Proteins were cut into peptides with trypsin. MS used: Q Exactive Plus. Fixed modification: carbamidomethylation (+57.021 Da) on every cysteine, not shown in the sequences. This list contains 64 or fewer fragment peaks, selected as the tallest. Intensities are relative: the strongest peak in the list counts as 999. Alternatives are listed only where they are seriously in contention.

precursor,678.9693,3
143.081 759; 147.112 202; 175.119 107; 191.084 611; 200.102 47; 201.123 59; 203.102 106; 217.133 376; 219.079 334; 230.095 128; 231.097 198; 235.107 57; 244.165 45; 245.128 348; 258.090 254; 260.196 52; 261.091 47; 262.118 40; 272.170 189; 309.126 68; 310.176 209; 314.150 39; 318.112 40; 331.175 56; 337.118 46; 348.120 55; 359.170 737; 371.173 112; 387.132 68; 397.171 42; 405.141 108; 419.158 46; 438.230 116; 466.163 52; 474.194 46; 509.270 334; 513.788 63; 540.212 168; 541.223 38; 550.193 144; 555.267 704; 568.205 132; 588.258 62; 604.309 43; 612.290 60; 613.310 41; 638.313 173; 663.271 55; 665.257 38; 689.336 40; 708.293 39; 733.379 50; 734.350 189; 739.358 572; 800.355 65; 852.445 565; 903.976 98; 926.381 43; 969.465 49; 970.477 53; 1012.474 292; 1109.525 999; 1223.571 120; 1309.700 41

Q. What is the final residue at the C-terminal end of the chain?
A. Lysine, i.e. K.

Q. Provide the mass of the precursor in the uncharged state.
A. It comes to 2033.886 Da, via (m/z − 1.00728) × 3.

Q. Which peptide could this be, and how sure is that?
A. SMQ[Deamidated]GYPFNPCLTEAQYK, probability 99%

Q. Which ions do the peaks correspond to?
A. 1109.53 (y9), 359.17 (int(PFN)), 555.27 (y9^2), 191.08 (a2), 739.36 (y6), 852.45 (y7), 217.13 (int(PF-28)), 245.13 (int(PF)), 509.27 (y4), 219.08 (b2), 1012.47 (y8), 258.09 (int(PC)), 310.18 (y2), 147.11 (y1), 231.10 (int(TE)), 734.35 (y12^2), 638.31 (y5), 540.21 (a5), 550.19 (b5-18), 568.21 (b5), 230.10 (int(PC-28)), 1223.57 (y10), 438.23 (y3), 371.17 (int(PCL)), 405.14 (b4), 203.10 (int(TE-28)), 387.13 (b4-18), 612.29 (y10^2), 348.12 (b3), 261.09 (int(MQ[Deamidated])), 200.10 (int(AQ)), 262.12 (int(FN)), 318.11 (int(MQ[Deamidated]G)), 665.26 (b6)

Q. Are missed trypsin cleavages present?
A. The peptide contains none.

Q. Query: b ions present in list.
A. b2, b3, b4, b5 and b6.

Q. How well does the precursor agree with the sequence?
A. Compared with the calculated m/z (678.9694), the error amounts to -0.1 ppm.

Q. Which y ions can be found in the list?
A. y1, y2, y3, y4, y5, y6, y7, y8, y9, y10 and y12.